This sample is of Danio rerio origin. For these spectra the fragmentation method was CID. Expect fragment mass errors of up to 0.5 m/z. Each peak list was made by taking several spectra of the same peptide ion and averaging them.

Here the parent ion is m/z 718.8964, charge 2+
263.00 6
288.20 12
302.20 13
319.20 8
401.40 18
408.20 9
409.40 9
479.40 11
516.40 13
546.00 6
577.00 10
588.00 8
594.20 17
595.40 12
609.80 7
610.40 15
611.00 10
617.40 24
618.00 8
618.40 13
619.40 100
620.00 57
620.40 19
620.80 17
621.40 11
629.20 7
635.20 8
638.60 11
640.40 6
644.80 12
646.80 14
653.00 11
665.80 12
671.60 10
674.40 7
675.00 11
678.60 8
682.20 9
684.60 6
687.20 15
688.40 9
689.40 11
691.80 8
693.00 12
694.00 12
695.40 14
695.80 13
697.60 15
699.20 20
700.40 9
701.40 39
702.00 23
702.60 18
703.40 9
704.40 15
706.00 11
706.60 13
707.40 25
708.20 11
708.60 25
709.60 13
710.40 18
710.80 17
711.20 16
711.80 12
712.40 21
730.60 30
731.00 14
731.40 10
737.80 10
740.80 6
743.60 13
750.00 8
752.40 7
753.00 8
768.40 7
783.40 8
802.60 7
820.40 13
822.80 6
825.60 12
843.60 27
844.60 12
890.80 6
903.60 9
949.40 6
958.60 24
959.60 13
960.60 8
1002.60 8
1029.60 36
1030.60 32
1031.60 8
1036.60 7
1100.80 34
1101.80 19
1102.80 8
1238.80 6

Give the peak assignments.
ion	m/z
y2 +LR	288.20
y3 +L	401.40
y4 +D	516.40
y5 +T	617.40
y6 +I	730.60
y7 +I	843.60
y8 +D	958.60
y9 +A	1029.60
y10 +A	1100.80
y11++ +H	619.40
b4	408.20
b5 +A	479.40
b7 +DI	707.40
b8 +I	820.40
b10 +TD	1036.60
y7-H2O	825.60
y12-H2O++	674.40
b3-H2O	319.20
b7-H2O	689.40
b8-H2O	802.60
b9-H2O	903.60
y7 isotope	844.60
y8 isotope	959.60
y10 isotope	1101.80

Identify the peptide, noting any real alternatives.
1) AQHAADIITDLLR (99%)

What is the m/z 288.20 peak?
That peak, m/z 288.20, is y2: the last 2 residues (LR), charge 1+.